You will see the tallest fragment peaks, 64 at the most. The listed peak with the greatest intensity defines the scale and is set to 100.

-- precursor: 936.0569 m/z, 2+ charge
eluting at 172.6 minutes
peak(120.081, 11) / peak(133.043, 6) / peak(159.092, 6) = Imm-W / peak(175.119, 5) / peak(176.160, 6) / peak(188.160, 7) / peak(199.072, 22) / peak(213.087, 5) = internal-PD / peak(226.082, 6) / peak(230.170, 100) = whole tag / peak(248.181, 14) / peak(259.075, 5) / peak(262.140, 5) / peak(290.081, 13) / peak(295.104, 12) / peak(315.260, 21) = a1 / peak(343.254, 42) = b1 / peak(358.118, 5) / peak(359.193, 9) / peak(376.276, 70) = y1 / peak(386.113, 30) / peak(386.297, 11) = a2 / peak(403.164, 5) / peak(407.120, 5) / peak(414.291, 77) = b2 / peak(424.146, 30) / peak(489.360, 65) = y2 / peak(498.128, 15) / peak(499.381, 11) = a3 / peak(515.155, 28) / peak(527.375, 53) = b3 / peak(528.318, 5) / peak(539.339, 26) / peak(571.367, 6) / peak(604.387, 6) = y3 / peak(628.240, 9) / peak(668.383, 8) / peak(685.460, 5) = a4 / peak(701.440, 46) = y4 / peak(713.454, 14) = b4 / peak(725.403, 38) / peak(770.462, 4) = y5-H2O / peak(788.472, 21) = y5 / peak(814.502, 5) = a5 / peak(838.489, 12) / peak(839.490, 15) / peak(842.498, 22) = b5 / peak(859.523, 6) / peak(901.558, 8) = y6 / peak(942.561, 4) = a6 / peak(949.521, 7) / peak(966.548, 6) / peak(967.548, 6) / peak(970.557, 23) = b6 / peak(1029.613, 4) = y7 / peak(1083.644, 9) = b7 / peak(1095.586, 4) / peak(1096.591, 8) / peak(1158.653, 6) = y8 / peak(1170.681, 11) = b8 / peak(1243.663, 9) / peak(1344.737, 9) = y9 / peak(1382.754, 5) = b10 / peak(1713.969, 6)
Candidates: {"[TMT6plex]-LAIWEQLSPDIK[TMT6plex]": "99%"}
PTMs: a TMT 6/10/11-plex tag on the N-terminus and a TMT 6/10/11-plex tag on K12; Error: +1.2 ppm; Bonds covered: 11 of 11; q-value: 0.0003; Order not shown by the fragments: none

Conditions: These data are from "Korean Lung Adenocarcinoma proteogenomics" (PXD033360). Taxon: Homo sapiens. Proteins were digested with trypsin. Instrument: Q Exactive; fragmentation: HCD.